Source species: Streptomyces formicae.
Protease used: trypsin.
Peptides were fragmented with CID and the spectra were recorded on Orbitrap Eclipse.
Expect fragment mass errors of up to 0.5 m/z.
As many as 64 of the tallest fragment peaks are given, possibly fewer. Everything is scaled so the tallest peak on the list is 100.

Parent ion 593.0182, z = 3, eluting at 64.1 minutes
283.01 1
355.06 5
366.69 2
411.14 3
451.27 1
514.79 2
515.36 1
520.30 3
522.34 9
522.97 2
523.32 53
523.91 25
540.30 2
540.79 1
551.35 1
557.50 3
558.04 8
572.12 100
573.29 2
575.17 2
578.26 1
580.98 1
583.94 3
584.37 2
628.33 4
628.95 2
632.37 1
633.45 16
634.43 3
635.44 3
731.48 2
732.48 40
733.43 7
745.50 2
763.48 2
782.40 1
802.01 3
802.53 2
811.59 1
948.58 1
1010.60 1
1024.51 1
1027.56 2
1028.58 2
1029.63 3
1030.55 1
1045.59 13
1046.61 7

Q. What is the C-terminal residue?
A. Arginine [R].

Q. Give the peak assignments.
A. 522.34 (y4) | 635.44 (y5) | 763.48 (y6) | 948.58 (y8) | 1045.59 (y9) | 523.32 (y9²⁺) | 520.30 (b3) | 633.45 (b4) | 732.48 (b5) | 572.12 (b9²⁺) | 628.33 (b10²⁺) | 802.01 (b13²⁺) | 1028.58 (y9-NH3) | 634.43 (b4+i) | 733.43 (b5+i) | 1046.61 (y9+i)

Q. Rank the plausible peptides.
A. [TMTpro]-SGALVPGQQLPHIR
Confidence in the match: firm, 99%

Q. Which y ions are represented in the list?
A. y4, y5, y6, y8 and y9.